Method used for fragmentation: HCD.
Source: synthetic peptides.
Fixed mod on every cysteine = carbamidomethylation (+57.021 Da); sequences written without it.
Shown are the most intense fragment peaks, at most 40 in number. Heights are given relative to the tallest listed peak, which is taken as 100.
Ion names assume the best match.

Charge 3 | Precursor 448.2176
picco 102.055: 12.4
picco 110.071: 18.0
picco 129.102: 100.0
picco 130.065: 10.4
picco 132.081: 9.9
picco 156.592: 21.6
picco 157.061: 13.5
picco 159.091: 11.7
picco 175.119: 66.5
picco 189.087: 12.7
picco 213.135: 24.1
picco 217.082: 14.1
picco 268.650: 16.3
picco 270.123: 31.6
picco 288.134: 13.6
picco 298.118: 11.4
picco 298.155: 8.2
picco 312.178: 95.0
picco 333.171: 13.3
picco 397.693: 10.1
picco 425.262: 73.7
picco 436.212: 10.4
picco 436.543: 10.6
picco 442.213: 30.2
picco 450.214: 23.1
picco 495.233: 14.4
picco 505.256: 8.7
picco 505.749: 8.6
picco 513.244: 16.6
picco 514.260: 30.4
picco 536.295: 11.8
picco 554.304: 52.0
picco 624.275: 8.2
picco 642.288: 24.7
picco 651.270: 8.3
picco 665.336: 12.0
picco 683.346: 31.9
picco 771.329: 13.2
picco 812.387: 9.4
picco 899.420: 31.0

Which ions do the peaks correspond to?
102.055 [a1], 110.071 [imm(H)], 156.592 [y2(2+)], 159.091 [imm(W)], 175.119 [y1], 189.087 [internal SE-CO], 213.135 [y3(2+)], 217.082 [internal SE], 268.650 [y4-H2O(2+)], 288.134 [a2], 298.118 [b2-H2O], 312.178 [y2], 333.171 [y5-H2O(2+)], 397.693 [y6-H2O(2+)], 425.262 [y3], 442.213 [precursor-H2O(3+)], 450.214 [y7(2+)], 505.256 [y8-H2O(2+)], 505.749 [y8-NH3(2+)], 513.244 [b4-H2O], 514.260 [y8(2+)], 536.295 [y4-H2O], 554.304 [y4], 642.288 [b5-H2O], 665.336 [y5-H2O], 683.346 [y5], 771.329 [b6-H2O], 812.387 [y6], 899.420 [y7]

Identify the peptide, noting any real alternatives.
- EWKSEEELHR - 0.99

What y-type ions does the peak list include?
y1, y2, y3, y4, y5, y6, y7 and y8.

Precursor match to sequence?
The m/z calculates to 448.2177, so the error is -0.3 ppm.

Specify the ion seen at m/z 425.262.
Peak m/z 425.262 -> y3: the last 3 residues (LHR), charge 1+.